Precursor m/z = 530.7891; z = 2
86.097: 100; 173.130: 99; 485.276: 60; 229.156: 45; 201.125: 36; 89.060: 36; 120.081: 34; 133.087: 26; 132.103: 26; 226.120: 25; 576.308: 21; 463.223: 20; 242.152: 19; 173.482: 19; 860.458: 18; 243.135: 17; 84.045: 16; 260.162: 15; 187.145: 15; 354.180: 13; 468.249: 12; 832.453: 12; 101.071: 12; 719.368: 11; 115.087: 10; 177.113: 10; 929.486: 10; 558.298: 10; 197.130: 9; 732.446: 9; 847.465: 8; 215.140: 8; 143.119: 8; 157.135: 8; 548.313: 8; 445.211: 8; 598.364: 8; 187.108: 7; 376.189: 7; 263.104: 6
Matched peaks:
132.103: y1 +I
260.162: y2 +Q
485.276: y4 +PQ
598.364: y5 +L
860.458: y7 +FD
201.125: b2 +SI
463.223: b4 +FD
576.308: b5 +L
929.486: b8 +PQQ
242.152: y2-H2O
243.135: y2-NH3
468.249: y4-NH3
445.211: b4-H2O
558.298: b5-H2O
173.130: a2
548.313: a5
226.120: int(PQ)
263.104: int(FD)
354.180: int(PQQ)
376.189: int(IFD)
84.045: imm(Q-NH3)
86.097: imm(L/I)
101.071: imm(Q)
120.081: imm(F)
Hits:
1) SIFDLPQQI: high, 99%
Error: +3.4 ppm | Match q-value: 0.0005 | Taxon: Homo sapiens

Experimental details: Taxon: Homo sapiens. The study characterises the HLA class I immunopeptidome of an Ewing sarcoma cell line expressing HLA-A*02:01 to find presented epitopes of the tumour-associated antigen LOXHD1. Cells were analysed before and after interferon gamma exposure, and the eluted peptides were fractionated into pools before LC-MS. Sample conditions: run type: fraction series; strain: SK-N-MC expressing HLA-A*02:01; material: cells; health: Ewing sarcoma; treatment: interferon gamma; dose: 100 IU/mL; time: 24 h; extract: HLA class I peptides (bb7.2 immunoprecipitation); fraction: 2. No enzymatic digestion preceded the measurement of these peptides. For these measurements the instrument was Orbitrap Fusion and fragmentation was done by HCD.